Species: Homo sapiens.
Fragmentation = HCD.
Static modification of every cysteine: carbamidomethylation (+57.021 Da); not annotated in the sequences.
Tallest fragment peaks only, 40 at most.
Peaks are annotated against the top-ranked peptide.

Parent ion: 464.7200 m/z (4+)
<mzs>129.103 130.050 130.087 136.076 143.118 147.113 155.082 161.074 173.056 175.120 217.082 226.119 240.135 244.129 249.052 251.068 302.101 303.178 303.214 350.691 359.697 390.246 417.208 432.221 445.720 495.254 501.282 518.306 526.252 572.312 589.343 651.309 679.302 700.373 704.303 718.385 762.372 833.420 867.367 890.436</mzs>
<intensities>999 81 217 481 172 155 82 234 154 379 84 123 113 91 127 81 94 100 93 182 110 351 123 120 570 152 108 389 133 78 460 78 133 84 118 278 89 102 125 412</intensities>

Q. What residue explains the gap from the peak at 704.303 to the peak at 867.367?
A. A gap of 163.064 fits tyrosine (Y), residue mass 163.063.

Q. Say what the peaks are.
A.
- 175.120: y1
- 303.214: y2
- 390.246: y3
- 518.306: y4
- 589.343: y5
- 718.385: y6
- 359.697: y6^2
- 240.135: y6^3
- 833.420: y7
- 417.208: y7^2
- 890.436: y8
- 445.720: y8^2
- 495.254: y9^2
- 704.303: b7
- 867.367: b8
- 501.282: y4-17
- 572.312: y5-17
- 700.373: y6-18
- 350.691: y6-18^2
- 161.074: a2
- 173.056: internal-GD
- 244.129: internal-KD
- 302.101: internal-GDE
- 136.076: Y immonium

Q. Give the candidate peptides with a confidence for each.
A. GMGQKDSYVGDEAQSKR
Est. probability: 99%

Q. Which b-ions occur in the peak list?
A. b7 and b8.

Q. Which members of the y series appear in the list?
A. y1, y2, y3, y4, y5, y6, y7, y8 and y9.